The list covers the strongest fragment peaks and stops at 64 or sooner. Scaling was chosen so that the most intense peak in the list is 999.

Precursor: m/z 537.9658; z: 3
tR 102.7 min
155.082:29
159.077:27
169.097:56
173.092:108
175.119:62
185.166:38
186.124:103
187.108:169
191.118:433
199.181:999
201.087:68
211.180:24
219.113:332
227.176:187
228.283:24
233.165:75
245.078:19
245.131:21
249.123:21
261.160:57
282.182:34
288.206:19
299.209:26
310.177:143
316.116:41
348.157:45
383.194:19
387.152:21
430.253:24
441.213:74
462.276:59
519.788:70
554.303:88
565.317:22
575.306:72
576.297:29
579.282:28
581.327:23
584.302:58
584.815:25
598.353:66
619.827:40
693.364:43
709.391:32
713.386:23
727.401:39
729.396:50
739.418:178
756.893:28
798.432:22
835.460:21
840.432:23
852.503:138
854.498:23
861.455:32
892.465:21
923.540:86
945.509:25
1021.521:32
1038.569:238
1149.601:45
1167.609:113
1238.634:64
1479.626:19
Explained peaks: 199.18: a_2, 191.12: int FA-CO, 219.11: int FA, 1038.57: y_8, 227.18: b_2, 310.18: y_2, 1167.61: y_9, 173.09: int AE-CO, 554.30: y_4, 233.17: int IF-CO, 575.31: y_9-H2O++, 519.79: y_8++, 201.09: int AE, 261.16: int IF, 1149.60: y_9-H2O, 348.16: int FAE, 693.36: y_11++, 619.83: y_10++, 245.13: int LM
Proposed peptide: LIFAENAIK(+58.01)LMYK
Reliability: fair, 70%
Other possibilities: anything else (speculative, 30%)
Observed mass: 1610.876 Da

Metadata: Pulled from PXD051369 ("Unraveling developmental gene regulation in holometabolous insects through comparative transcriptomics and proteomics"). Source organism: Bombyx mori. Sample details: material: whole animal; time: egg, freshly laid (white); stage: egg. Proteolysis was carried out with trypsin. How were the spectra acquired? On Orbitrap Exploris 480, using HCD.